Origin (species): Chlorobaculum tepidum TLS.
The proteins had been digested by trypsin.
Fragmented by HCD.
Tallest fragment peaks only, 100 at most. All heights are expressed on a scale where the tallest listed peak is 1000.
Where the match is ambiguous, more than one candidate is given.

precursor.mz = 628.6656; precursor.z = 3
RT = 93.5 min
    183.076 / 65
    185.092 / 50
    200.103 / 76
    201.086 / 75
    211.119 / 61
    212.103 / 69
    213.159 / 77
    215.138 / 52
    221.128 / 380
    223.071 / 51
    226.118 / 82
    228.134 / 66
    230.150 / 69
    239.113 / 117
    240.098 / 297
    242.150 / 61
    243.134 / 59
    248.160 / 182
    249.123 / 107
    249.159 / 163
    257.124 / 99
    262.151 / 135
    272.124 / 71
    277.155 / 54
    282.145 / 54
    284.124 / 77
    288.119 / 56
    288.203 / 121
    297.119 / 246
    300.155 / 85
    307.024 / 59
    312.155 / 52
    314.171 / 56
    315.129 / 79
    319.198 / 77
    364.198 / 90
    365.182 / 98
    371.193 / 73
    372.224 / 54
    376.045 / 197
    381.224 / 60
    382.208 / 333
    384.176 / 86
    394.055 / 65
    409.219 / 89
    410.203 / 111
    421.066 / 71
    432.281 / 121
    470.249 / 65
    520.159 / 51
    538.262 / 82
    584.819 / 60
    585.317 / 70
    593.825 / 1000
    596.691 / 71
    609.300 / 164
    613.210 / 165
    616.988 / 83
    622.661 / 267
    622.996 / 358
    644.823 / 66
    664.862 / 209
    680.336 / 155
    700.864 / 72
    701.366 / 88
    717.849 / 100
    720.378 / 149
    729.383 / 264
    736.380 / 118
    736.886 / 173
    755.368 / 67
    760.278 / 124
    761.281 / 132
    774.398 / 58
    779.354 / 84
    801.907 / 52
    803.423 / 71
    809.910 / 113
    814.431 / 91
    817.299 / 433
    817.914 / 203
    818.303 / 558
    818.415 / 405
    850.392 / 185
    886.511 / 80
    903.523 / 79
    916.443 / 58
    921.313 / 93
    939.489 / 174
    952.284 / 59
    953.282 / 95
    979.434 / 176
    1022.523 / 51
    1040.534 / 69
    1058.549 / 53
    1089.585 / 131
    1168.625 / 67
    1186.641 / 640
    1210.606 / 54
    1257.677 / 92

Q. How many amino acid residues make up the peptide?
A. A total of 18 residues.

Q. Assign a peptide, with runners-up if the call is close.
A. QQGIEAAPGESIRDIATK
ID confidence: 0.99

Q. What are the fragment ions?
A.
int EA-H2O: 183.076
int EA: 201.086
int IE-CO: 215.138
int APG: 226.118
y2-H2O: 230.150
b2-H2O: 239.113
b2-NH3: 240.098
int IE: 243.134
y2: 248.160
b2: 257.124
int EAA: 272.124
int GIE-H2O: 282.145
int PGE: 284.124
b3-NH3: 297.119
int GIE: 300.155
int IEA: 314.171
y3: 319.198
int GIEA: 371.193
b4-H2O: 409.219
b4-NH3: 410.203
y4: 432.281
b5-H2O: 538.262
y11-H2O^2: 584.819
y11-H2O^2 M+1: 585.317
y11^2: 593.825
b6-H2O: 609.300
p-H2O^3: 622.661
p-H2O^3 M+1: 622.996
y13^2: 664.862
b7-H2O: 680.336
b14-H2O^2: 717.849
y14-H2O^2: 720.378
y14^2: 729.383
b15-H2O^2: 774.398
b16-H2O^2: 809.910
y16^2: 814.431
y8: 903.523
y10: 1089.585
y11-H2O: 1168.625
y11: 1186.641
y12: 1257.677

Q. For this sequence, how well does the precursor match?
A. The calculated m/z comes out at 628.6656, for an error of +0.1 ppm.